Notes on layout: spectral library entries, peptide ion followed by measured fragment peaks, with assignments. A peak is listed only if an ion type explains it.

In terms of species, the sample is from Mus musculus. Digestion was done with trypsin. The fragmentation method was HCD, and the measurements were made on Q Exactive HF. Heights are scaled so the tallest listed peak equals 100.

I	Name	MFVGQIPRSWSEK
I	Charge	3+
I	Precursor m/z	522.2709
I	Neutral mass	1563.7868
# M/Z Height Annotation
101.07 18 imm(Q)
102.06 6 imm(E)
104.05 71 imm(M)
120.08 75 imm(F)
129.10 45 y1-H2O
130.07 6 y2-NH3++
130.09 36 y1-NH3
147.11 55 y1
157.10 4 int. VG
186.09 22 int. GQ
214.16 3 int. QI-CO
219.15 26 int. FV-CO
242.15 3 int. QI
247.14 9 int. FV
251.12 100 a2
258.14 7 y2-H2O
276.16 4 y2
279.12 24 b2
285.16 26 int. VGQ
299.17 3 int. GQI
363.19 5 y3
398.24 3 int. VGQI
432.22 3 int. FVGQ
445.23 7 y7++
501.77 5 y8++
557.29 4 y9-NH3++
565.81 5 y9++
585.31 3 y10-H2O++
594.31 51 y10++
634.84 4 y11-H2O++
643.85 67 y11++
717.38 27 y12++
743.34 4 int. PRSWSE
871.44 7 y7-H2O
889.45 62 y7
912.47 3 b8-NH3
984.52 3 y8-H2O
985.50 3 y8-NH3
1002.54 12 y8
1112.58 3 y9-H2O
1187.62 17 y10
Estimated probability: 99%

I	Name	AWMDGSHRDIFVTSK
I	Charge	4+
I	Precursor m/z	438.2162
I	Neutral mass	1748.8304
# M/Z Height Annotation
104.05 59 imm(M)
110.07 26 imm(H)
120.08 50 imm(F)
129.10 100 y1-H2O
130.09 55 y1-NH3
147.11 89 y1
216.13 20 y2-H2O
230.13 47 a2
234.15 55 y2
258.12 24 b2
335.19 30 y3
434.26 14 y4
498.25 9 y13+++
551.80 8 y9++
581.33 7 y5
623.83 40 y11++
672.34 9 y12-H2O++
672.84 11 y12-H2O++ isotope
681.34 62 y12++
746.87 19 y13++
Estimated probability: 99%

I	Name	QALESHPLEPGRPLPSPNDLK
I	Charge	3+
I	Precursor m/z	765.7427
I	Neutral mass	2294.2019
# M/Z Height Annotation
101.07 5 a1
102.06 2 imm(E)
110.07 15 imm(H)
129.10 19 y1-H2O
130.09 14 y1-NH3
147.11 27 y1
155.08 6 int. PG
172.11 10 a2
182.09 7 b2-H2O
200.10 12 b2
225.10 5 int. SH
235.12 2 int. HP
242.19 4 y2-H2O
260.20 34 y2
296.16 2 b3-NH3
313.19 7 b3
327.13 4 int. PND
340.19 2 int. PLE
375.23 3 y3
424.22 2 b4-H2O
586.32 2 y5
638.33 2 a6
645.86 19 y12++
648.31 7 b6-H2O
649.30 10 b6-NH3
666.33 7 b6
673.35 6 y6
710.39 2 y13++
754.40 12 b14-H2O++
759.74 37 prec-H2O+++
760.07 100 prec-NH3+++
770.41 7 y7
806.95 5 y15-NH3++
815.45 51 y15++
846.94 6 b16-NH3++
874.98 2 y16-H2O++
875.48 4 y16-NH3++
883.99 7 y16++
918.98 5 y17-NH3++
927.49 10 y17++
980.54 5 y9
987.51 4 b9-H2O
988.47 9 b9-NH3
992.03 6 y18++
992.52 10 y18++ isotope
1005.51 5 b9
1009.51 8 b19-H2O++
1010.01 30 b19-NH3++
1018.51 12 b19++
1048.56 10 y19++
1049.06 15 y19++ isotope
1066.06 2 b20-H2O++
1066.56 7 b20-NH3++
1075.56 5 y20-NH3++
1290.72 7 y12
1629.91 5 y15
Estimated probability: 99%

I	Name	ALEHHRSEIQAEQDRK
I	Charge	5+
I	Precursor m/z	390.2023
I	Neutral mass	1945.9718
# M/Z Height Annotation
101.07 52 imm(Q)
102.06 64 imm(E)
110.07 53 imm(H)
129.10 19 y1-H2O
147.11 6 y1
152.11 80 y2++
157.13 92 a2
173.09 15 int. AE-CO
185.13 23 b2
201.09 8 int. AE
215.14 19 int. LE-CO
243.13 6 int. LE
249.10 19 int. EH-H2O
264.65 15 y4-H2O++
265.14 31 y4-NH3++
267.11 19 int. EH
273.65 15 y4++
303.21 32 y2
320.83 6 b8+++
329.17 23 y5-H2O++
373.69 40 y6++
416.21 7 b7++
418.25 37 y3
428.72 13 y7-H2O++
429.21 29 y7-NH3++
437.72 6 y7++
451.22 8 b4
471.73 7 b8-H2O++
480.74 85 b8++
499.59 47 y12+++
528.28 6 b9-H2O++
529.27 24 y4-NH3
537.28 24 b9++
545.27 41 y13+++
546.30 100 y4
592.80 9 b10-NH3++
601.31 26 b10++
657.33 20 y5-H2O
658.32 8 y5-NH3
675.35 31 y5
746.38 24 y6
748.89 8 y12++
Estimated probability: 99%

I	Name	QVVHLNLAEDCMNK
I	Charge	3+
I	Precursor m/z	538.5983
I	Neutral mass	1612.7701
# M/Z Height Annotation
101.07 15 a1
102.06 43 imm(E)
104.05 30 imm(M)
110.07 42 imm(H)
129.10 100 y1-H2O
130.09 42 y1-NH3
147.11 78 y1
200.14 24 a2
228.13 18 b2
244.13 15 y2-NH3
261.16 33 y2
280.17 11 b5-H2O++
337.19 76 b6-H2O++
346.20 11 b6++
348.09 11 int. EDC
365.19 10 int. HLN
392.20 9 y3
393.74 15 b7-H2O++
394.23 13 b7-NH3++
446.25 28 b4-H2O
447.24 27 b4-NH3
464.26 15 b4
495.20 26 y4
560.32 16 b5-NH3
610.23 35 y5
673.38 9 b6-H2O
674.36 83 b6-NH3
691.39 17 b6
721.26 12 y6-H2O
739.27 52 y6
787.45 40 b7-NH3
810.31 40 y7
923.40 13 y8
1037.45 10 y9
1150.53 6 y10
Estimated probability: 99%